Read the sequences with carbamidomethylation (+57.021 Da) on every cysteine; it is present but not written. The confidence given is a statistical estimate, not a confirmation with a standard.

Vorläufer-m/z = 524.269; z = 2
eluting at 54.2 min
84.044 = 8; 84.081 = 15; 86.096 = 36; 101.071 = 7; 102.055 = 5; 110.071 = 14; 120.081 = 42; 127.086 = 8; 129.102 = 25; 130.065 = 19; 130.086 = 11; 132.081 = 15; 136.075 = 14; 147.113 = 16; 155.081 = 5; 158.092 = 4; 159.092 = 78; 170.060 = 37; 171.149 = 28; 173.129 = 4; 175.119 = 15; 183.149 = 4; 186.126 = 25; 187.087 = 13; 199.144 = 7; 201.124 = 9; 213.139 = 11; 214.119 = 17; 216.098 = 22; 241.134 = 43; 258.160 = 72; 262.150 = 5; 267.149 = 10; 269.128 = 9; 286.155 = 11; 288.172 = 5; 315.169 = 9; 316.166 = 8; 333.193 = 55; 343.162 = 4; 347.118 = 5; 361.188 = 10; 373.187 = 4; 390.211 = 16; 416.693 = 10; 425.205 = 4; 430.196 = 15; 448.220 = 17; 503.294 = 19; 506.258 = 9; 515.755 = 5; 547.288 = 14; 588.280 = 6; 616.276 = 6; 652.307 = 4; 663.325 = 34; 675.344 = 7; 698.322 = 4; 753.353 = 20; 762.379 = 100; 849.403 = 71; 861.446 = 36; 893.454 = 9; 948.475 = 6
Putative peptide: WVSQVDWK
Confidence in the match: almost certain
Modified residues: none; Protein match: Obg-like ATPase 1 (TGME49_214350, A0A125YQA6); Protein positions: 200-207; Organism: Toxoplasma gondii; Residues whose order the peaks leave open: none
Annotated peaks:
84.044	imm(Q-17)
84.081	imm(K-17)
101.071	imm(Q)
129.102	y1-18
130.086	y1-17
147.113	y1
159.092	imm(W)
258.160	a2
286.155	b2
315.169	int VSQ
316.166	y2-17
333.193	y2
343.162	int QVD
373.187	b3
430.196	int SQVD
448.220	y3
515.755	p-17^2+
547.288	y4
675.344	y5
698.322	b6-17
762.379	y6
861.446	y7

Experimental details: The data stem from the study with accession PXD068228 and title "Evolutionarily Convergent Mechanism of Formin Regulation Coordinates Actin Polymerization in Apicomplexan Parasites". Sample origin: Toxoplasma gondii ME49. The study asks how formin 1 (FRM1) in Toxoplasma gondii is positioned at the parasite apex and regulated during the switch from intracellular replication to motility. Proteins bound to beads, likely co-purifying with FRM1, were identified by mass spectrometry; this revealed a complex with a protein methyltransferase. Conditions of this sample: strain: ME49; extract: in-gel tryptic digest. Enzymatic digestion was performed using trypsin. Instrument: Orbitrap Eclipse.